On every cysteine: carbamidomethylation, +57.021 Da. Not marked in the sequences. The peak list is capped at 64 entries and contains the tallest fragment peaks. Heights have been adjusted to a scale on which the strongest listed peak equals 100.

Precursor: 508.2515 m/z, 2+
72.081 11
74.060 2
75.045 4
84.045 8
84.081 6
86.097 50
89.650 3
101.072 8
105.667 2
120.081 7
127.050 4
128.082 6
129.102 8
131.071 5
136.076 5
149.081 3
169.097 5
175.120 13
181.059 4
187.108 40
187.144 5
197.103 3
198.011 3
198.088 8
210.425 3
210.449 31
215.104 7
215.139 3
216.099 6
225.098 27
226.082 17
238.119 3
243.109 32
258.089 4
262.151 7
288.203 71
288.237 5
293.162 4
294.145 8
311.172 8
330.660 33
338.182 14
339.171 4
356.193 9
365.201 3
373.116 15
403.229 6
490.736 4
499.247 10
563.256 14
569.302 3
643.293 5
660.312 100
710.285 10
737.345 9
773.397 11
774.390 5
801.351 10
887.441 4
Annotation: 660.312 -> y5; 288.203 -> y2; 86.097 -> immonium L/I; 330.660 -> y5(2+); 243.109 -> b2; 225.098 -> b2-H2O; 226.082 -> b2-NH3; 373.116 -> internal-PCD; 338.182 -> b3-H2O; 563.256 -> y4; 175.120 -> y1; 773.397 -> y6; 499.247 -> prec-H2O(2+); 356.193 -> b3; 84.045 -> immonium Q-NH3; 101.072 -> a1; 403.229 -> y3; 774.390 -> y6 13C; 643.293 -> y5-NH3; 339.171 -> b3-NH3; 258.089 -> internal-PC; 887.441 -> y7
Peptide: QNIPCDIR (secure)
Modified residues: only the fixed ones
Formula: C41H70N14O14S
Calculated mass: 1014.4917 Da
Share of listed intensity explained: 64%
Backbone bonds with an ion: 7 of 7
Observed mass: 1014.488 Da
Order not fixed by the main ion series: none

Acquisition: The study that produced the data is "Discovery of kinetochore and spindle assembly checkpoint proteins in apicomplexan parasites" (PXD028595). The biological source of the sample is Plasmodium berghei anka. Sample details: strain: ANKA; extract: immunoprecipitation (on-bead digest). Source instrument: Q Exactive HF.